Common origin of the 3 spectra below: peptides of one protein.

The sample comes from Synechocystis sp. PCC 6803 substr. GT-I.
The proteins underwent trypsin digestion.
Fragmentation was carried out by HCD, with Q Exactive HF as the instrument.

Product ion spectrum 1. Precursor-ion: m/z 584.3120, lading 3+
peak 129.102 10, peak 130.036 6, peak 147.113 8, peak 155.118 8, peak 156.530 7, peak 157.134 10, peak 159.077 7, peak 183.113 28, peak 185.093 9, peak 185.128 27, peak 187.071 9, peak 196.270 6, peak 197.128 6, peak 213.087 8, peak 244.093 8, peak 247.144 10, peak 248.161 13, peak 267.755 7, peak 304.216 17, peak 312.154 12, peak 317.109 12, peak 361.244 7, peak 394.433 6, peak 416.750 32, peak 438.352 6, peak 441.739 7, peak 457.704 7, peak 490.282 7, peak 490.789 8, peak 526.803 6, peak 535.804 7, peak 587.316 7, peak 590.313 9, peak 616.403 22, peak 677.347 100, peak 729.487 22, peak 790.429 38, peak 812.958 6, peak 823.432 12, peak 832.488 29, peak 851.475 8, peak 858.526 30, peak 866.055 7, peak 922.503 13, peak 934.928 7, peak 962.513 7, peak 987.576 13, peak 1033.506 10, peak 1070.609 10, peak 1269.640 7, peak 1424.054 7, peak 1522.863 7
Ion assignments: 147.113 y1, 248.161 y2, 361.244 y3, 590.313 y5, 677.347 y6, 790.429 y7, 185.128 b2, 129.102 y1-H2O, 587.316 b6-H2O, 157.134 a2, 317.109 SND internal
Possible peptides:
* LAVGYTLNEISNDITK: high, 99%

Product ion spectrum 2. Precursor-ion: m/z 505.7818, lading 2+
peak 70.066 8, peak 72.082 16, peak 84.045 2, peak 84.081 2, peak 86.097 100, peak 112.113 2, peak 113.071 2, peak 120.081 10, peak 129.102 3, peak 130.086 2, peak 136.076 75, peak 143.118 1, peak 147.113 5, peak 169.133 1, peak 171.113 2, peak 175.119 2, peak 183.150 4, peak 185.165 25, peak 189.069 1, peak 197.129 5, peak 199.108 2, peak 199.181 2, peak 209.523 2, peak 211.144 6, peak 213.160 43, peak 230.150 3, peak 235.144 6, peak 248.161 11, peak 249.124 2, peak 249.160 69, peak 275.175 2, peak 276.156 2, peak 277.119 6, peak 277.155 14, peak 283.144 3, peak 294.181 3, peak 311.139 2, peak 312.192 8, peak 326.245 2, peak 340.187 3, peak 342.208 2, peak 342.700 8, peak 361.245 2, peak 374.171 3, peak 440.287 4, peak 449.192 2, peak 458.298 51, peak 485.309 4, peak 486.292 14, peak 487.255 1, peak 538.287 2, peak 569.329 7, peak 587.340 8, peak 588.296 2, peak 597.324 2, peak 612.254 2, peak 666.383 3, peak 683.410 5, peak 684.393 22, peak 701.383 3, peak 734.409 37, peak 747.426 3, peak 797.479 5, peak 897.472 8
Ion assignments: 147.113 y1, 248.161 y2, 361.245 y3, 458.298 y4, 587.340 y5, 734.409 y6, 897.472 y7, 277.155 b2, 129.102 y1-H2O, 130.086 y1-NH3, 230.150 y2-H2O, 440.287 y4-H2O, 569.329 y5-H2O, 249.160 a2, 183.150 PL-CO internal, 211.144 PL internal, 249.124 FE-CO internal, 277.119 FE internal, 283.144 YF-CO internal, 294.181 PLT-H2O internal, 311.139 YF internal, 312.192 PLT internal, 340.187 EPL internal, 374.171 FEP internal, 487.255 FEPL internal, 70.066 P immonium, 84.045 E-H2O immonium, 84.081 K-NH3 immonium, 86.097 L/I immonium, 120.081 F immonium, 136.076 Y immonium
Possible peptides:
* LYFEPLTK: high, 99%

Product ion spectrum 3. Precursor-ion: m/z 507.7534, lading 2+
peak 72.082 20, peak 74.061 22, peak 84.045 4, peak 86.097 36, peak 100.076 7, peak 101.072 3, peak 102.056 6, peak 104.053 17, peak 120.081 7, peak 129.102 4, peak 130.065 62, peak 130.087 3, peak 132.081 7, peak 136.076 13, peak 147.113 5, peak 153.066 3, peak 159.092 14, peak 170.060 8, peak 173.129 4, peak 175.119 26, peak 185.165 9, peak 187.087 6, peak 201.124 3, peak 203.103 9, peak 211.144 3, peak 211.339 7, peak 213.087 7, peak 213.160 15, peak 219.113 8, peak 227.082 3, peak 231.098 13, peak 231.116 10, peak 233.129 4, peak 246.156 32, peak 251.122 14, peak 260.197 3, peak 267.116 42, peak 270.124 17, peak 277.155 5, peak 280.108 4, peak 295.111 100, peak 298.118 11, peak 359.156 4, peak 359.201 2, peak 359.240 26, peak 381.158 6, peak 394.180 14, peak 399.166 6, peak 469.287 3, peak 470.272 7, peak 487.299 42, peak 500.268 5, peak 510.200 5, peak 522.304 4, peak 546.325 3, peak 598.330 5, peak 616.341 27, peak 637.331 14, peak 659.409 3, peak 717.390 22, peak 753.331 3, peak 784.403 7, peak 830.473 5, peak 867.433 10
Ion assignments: 175.119 y1, 246.156 y2, 359.240 y3, 487.299 y4, 616.341 y5, 717.390 y6, 359.201 y6++, 298.118 b2, 399.166 b3, 469.287 y4-H2O, 470.272 y4-NH3, 598.330 y5-H2O, 280.108 b2-H2O, 381.158 b3-H2O, 510.200 b4-H2O, 84.045 a1, 270.124 a2, 359.156 TEQ internal, 74.061 T immonium, 86.097 L/I immonium, 101.072 Q immonium, 102.056 E immonium, 159.092 W immonium
Possible peptides:
* [-17.0265]-QWTEQLAR: high, 99%

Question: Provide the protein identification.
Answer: Carbamoyl phosphate synthase large chain (carB, Q55756).

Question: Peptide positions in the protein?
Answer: LAVGYTLNEISNDITK (327-342), LYFEPLTK (615-622), QWTEQLAR (819-826).

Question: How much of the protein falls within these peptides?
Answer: 32 of 1081 residues covered (3%).